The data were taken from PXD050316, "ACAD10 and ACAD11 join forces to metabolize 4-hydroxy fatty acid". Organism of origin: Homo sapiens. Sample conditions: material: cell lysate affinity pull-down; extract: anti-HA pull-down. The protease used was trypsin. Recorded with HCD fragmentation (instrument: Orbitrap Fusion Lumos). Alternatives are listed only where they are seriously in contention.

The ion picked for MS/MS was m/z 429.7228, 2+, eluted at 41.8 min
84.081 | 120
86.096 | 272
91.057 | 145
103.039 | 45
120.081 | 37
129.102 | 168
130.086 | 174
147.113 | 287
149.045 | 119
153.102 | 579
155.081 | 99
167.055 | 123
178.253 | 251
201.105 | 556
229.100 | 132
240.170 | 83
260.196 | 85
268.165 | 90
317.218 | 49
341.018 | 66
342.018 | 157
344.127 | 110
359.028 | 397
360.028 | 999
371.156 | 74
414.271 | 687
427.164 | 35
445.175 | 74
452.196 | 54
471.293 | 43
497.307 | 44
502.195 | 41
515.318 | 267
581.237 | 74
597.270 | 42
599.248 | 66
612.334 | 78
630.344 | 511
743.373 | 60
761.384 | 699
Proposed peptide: PMDTPGIK
Confidence in the match: near certain, 99%
Could also be: nothing close
Calculated monoisotopic mass: 857.4317 Da
Mass error: -0.7 ppm
Bond coverage: 7 of 7
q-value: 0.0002
Observed mass: 857.431 Da
Peak annotations:
761.384: y7
414.271: y4
201.105: a2
630.344: y6
147.113: y1
86.096: immonium L/I
515.318: y5
130.086: y1-NH3
129.102: y1-H2O
229.100: b2
84.081: immonium K-NH3
344.127: b3
155.081: internal PG
268.165: internal PGI
260.196: y2
612.334: y6-H2O
581.237: b6-H2O
445.175: b4
371.156: internal DTPG
599.248: b6
743.373: y7-H2O
317.218: y3
497.307: y5-H2O
427.164: b4-H2O